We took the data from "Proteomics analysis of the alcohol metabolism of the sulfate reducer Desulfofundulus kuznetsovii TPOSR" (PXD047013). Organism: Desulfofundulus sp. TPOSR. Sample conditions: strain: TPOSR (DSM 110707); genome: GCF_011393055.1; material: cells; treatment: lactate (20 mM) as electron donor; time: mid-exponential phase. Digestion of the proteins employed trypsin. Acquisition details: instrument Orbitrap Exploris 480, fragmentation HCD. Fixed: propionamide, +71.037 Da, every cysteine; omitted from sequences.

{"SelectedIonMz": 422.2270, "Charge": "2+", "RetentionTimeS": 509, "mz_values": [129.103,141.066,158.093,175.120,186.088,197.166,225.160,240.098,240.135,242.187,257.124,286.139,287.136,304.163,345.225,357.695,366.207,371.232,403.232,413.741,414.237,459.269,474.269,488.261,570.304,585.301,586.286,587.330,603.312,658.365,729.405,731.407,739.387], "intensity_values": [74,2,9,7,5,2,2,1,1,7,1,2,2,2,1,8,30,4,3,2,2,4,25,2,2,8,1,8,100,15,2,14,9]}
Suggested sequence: NAAQNGIR (almost certain)
Chemical formula: C33H58N14O12 | Calculated mass: 842.4359 Da | Bonds covered: 6 of 7 | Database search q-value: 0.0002 | Neutral mass: 842.439 Da | Order taken from the database: G6-I7
Ions assigned:
| m/z | ion |
|---|---|
| 175.120 | y(1)+ |
| 345.225 | y(3)+ |
| 459.269 | y(4)+ |
| 587.330 | y(5)+ |
| 658.365 | y(6)+ |
| 729.405 | y(7)+ |
| 186.088 | b(2)+ |
| 257.124 | b(3)+ |
| 570.304 | y(5)-NH3+ |
| 240.098 | b(3)-NH3+ |
| 158.093 | a(2)+ |